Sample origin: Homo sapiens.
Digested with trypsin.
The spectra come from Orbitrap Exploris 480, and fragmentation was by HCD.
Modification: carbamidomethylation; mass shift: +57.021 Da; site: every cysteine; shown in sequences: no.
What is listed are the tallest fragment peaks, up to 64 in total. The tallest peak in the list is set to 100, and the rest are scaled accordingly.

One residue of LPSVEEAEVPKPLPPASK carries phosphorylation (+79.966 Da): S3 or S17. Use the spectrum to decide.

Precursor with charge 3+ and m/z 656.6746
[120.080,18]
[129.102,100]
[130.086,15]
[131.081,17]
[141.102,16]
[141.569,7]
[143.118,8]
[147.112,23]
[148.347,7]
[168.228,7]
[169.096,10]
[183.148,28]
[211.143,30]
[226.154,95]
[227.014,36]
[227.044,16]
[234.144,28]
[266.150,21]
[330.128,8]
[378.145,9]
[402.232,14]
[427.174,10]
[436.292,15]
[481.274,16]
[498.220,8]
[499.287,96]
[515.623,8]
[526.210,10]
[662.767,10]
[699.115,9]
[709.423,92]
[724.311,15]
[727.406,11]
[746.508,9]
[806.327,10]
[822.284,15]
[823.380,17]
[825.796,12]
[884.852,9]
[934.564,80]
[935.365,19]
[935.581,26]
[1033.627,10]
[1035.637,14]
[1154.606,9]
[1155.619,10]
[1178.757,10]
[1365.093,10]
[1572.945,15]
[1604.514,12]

Modified at S3: LPS(ph)VEEAEVPKPLPPASK. What is seen for y5 at 499.287, y7 at 709.423 and y9 at 934.564 fits S3 and does not fit S17.

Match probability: 0.95
Ions assigned: 129.10 y1-H2O | 130.09 y1-NH3 | 141.10 internal-PA-CO | 147.11 y1 | 169.10 internal-PA | 183.15 a2 | 211.14 b2 | 226.15 internal-PK | 234.14 y2 | 266.15 internal-PPA | 330.13 internal-EEA | 378.15 b3 | 402.23 y4 | 436.29 internal-PKPL | 481.27 y5-H2O | 499.29 y5 | 709.42 y7 | 806.33 b7 | 934.56 y9 | 935.37 b8 | 1033.63 y10